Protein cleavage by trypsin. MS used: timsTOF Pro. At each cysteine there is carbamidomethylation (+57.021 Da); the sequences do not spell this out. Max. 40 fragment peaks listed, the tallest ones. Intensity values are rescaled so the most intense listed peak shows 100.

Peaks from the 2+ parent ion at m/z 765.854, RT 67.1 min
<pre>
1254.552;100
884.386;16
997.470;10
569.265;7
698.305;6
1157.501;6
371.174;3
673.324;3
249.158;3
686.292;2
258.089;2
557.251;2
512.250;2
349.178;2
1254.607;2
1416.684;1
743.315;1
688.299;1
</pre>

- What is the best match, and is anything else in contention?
  1. YIPCIWEGYSSR | 99%

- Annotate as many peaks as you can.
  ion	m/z
y3	349.178
y4	512.250
y5	569.265
y6	698.305
y7	884.386
y8	997.470
y9	1157.501
y10	1254.552
a2	249.158
internal-PC	258.089
internal-IPC	371.174
internal-PCIW	557.251
internal-PCIWE	686.292
internal-PCIWEG	743.315

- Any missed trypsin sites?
  Missed sites: 0.